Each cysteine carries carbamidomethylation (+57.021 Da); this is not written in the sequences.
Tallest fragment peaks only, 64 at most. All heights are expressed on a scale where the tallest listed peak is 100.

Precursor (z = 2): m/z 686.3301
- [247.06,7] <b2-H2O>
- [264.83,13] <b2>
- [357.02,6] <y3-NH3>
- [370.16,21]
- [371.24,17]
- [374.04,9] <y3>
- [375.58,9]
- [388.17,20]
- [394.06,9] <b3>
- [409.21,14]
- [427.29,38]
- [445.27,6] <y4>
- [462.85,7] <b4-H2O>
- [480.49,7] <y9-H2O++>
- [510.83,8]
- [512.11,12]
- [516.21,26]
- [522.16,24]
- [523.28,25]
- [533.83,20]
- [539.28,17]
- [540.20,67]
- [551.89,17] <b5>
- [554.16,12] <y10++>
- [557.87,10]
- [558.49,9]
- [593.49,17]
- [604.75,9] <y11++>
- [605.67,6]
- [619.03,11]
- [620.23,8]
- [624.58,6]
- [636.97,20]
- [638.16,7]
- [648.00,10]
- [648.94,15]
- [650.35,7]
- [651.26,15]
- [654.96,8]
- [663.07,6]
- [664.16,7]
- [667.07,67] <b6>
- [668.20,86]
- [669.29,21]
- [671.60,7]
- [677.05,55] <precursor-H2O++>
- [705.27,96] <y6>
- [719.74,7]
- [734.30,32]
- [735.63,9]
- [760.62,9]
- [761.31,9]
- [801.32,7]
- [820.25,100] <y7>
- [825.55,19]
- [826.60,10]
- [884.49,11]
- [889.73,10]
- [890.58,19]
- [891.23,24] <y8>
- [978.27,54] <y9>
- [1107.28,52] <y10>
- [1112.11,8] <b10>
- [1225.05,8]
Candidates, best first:
- YTESADPYANIK 0.99
Modifications: none
Monoisotopic mass: 1370.6354 Da
Matched intensity: 43%
Bonds covered: 9 of 11
From protein: Damage-control phosphatase ARMT1-like metal-binding domain-containing protein (C8U37_10849, A0A2T5IKY0)
Measured neutral mass: 1370.646 Da
Residues whose order the peaks leave open: P7-Y8, I11-K12

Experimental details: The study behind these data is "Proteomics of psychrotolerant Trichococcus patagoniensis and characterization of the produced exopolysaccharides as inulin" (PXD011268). Sample: Trichococcus patagoniensis. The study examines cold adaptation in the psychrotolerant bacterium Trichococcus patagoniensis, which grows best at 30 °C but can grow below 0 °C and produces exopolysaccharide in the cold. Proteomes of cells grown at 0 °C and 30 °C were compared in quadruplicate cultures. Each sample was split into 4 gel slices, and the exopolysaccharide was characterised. The digestion used trypsin. MS2 spectra: CID, acquired on LTQ Orbitrap. Expect fragment mass errors of up to 0.5 m/z.